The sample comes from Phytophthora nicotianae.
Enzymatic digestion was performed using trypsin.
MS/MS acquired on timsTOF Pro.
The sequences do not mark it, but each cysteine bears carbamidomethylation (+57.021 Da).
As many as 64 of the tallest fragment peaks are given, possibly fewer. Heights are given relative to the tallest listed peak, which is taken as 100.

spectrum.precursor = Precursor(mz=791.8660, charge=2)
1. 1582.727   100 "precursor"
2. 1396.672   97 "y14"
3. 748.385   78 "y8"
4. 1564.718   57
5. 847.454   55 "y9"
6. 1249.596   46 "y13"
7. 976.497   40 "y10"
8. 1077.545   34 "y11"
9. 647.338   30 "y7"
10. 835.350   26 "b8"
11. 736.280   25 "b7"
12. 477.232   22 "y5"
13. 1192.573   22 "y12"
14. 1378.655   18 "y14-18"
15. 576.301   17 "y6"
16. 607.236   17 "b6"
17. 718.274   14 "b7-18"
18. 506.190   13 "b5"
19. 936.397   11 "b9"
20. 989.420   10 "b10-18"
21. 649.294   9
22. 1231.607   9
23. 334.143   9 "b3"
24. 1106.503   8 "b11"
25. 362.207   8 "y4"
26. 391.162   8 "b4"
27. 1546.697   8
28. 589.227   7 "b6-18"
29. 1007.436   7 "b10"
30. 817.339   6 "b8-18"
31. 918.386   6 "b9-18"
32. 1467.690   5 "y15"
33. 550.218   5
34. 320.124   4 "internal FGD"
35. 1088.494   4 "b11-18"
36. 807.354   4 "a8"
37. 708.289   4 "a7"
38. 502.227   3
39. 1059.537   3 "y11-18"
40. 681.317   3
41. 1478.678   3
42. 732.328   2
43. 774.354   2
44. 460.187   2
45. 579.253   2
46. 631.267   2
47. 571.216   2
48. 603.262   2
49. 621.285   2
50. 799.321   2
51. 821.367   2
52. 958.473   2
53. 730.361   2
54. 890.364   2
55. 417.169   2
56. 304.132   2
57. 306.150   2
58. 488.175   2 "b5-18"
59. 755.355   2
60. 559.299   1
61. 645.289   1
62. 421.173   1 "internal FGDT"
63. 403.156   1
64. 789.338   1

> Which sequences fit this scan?
- DAFGDTEVTAVDGTGK	99%

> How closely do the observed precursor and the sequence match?
Calculation gives m/z 791.8652, hence an error of +1.0 ppm.

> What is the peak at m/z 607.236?
That peak, m/z 607.236, is b6: the first 6 residues (DAFGDT), charge 1+.

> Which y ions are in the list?
y4, y5, y6, y7, y8, y9, y10, y11, y12, y13, y14 and y15.